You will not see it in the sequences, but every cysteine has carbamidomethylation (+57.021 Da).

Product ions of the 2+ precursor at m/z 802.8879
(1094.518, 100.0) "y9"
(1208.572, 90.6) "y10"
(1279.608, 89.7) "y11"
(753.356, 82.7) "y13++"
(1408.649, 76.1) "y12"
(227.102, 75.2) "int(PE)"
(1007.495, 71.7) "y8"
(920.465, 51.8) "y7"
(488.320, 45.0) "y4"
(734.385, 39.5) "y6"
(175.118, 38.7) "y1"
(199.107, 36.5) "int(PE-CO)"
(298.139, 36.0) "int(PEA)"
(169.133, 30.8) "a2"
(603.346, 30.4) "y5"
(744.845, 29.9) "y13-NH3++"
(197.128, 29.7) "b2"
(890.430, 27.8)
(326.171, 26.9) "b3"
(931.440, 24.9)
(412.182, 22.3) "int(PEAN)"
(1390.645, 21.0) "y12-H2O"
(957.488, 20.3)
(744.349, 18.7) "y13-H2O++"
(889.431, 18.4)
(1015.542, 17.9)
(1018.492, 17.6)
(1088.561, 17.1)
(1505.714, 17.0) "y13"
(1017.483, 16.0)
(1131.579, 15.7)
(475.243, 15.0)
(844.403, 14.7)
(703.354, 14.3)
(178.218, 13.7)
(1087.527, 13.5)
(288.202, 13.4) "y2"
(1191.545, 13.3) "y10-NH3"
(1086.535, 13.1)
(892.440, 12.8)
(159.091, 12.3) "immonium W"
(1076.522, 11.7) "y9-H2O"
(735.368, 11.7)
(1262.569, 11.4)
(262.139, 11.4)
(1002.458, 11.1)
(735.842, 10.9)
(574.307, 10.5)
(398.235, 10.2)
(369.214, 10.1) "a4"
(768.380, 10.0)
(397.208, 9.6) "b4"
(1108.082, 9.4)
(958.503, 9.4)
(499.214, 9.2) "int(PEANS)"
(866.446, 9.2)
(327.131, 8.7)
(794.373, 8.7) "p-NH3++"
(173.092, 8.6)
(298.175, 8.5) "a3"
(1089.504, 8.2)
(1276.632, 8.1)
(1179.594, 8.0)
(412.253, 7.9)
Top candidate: VPEANSSWMDTVIR (99%)
Modifications: none
Formula: C69H109N19O23S
Monoisotopic mass: 1603.7664 Da
Bonds covered: 12 of 13
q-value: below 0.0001
Source protein: Dihydrolipoyllysine-residue acetyltransferase component of pyruvate dehydrogenase complex, mitochondrial (DLAT, P10515)
Position in protein: 491-504
Precursor neutral mass: 1603.761 Da
Order not shown by the fragments: T11-V12

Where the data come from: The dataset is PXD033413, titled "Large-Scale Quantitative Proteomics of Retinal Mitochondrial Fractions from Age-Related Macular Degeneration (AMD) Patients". This sample is of Homo sapiens origin. The proteins underwent trypsin digestion. Instrument used: Orbitrap Fusion Lumos.